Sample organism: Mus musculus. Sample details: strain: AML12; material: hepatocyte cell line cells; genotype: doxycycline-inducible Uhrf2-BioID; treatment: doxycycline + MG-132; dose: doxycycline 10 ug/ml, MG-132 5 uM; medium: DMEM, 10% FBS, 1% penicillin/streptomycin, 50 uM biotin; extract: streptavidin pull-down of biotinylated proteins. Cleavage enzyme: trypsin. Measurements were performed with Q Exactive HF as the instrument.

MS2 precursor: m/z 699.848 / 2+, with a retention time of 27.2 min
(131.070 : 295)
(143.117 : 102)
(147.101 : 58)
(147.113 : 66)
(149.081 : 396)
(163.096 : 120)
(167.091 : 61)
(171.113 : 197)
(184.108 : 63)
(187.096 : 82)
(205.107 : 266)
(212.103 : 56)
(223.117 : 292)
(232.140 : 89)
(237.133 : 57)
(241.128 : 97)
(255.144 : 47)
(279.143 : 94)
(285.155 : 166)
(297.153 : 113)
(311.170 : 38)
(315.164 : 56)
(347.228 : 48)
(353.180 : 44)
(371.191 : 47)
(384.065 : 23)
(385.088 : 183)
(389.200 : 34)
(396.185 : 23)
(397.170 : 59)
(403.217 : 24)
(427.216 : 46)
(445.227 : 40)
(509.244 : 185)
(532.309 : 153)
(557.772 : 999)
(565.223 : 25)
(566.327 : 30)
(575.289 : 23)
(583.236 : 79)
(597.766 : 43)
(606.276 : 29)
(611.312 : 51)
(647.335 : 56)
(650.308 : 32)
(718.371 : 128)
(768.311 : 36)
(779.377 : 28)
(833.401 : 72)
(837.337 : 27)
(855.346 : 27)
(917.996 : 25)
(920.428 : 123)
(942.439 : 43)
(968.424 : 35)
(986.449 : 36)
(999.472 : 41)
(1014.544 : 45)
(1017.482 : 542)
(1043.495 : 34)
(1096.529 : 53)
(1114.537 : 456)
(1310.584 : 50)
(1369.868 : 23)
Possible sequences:
  VANPPSDADGQSLK (very strong)
PTMs: none
Formula: C58H95N17O23
Explained intensity: 54%
From protein: MAX gene-associated protein (Mga, A2AWL7)
Location: 2934-2947
Organism: Mus musculus
Peak labels: {"y11 2+": 557.77, "y10": 1017.48, "y11": 1114.54, "b2": 171.11, "y10 2+": 509.24, "b3": 285.16, "y5": 532.31, "y7": 718.37, "y9": 920.43, "a2": 143.12, "int PPSDAD": 583.24, "y8": 833.40, "y1": 147.11, "int NP-CO": 184.11, "int PPSD": 397.17, "y6": 647.34, "int NP": 212.10, "y11-H2O": 1096.53, "y3": 347.23, "y10-H2O": 999.47, "y13 2+": 650.31, "y12-NH3 2+": 606.28, "int NPPS": 396.19}